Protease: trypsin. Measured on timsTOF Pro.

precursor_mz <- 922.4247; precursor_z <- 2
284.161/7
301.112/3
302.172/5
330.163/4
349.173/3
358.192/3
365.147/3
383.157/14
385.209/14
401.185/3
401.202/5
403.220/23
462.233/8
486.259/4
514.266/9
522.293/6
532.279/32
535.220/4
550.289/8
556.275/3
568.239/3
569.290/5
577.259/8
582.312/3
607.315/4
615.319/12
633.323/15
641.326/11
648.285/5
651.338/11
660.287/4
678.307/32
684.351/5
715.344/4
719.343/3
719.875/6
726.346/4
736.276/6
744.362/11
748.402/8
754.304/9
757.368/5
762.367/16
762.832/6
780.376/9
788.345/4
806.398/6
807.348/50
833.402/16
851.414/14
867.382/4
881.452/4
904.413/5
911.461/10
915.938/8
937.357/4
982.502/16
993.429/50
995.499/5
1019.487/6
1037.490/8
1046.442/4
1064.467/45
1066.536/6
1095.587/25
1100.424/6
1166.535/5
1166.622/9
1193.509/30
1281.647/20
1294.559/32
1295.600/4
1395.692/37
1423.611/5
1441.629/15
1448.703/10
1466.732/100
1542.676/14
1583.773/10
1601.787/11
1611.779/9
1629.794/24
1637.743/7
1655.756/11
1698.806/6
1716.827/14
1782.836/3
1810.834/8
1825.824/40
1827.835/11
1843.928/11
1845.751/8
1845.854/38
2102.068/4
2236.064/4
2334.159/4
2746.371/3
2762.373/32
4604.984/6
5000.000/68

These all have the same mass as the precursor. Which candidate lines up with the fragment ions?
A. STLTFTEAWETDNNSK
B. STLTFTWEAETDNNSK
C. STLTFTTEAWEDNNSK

A, peptide STLTFTEAWETDNNSK. b and y ions matched in the spectrum: 19 for A, 15 for B and 11 for C.

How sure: confident, 99%
Labelled peaks: 462.233 y4+, 577.259 y5+, 678.307 y6+, 807.348 y7+, 993.429 y8+, 1064.467 y9+, 1193.509 y10+, 1294.559 y11+, 1441.629 y12+, 1542.676 y13+, 1655.756 y14+, 302.172 b3+, 403.220 b4+, 550.289 b5+, 651.338 b6+, 780.376 b7+, 851.414 b8+, 1037.490 b9+, 1166.535 b10+, 1423.611 y12-H2O+, 762.832 y13-H2O++, 1637.743 y14-H2O+, 284.161 b3-H2O+, 385.209 b4-H2O+, 532.279 b5-H2O+, 633.323 b6-H2O+, 762.367 b7-H2O+, 833.402 b8-H2O+, 1019.487 b9-H2O+, 522.293 a5+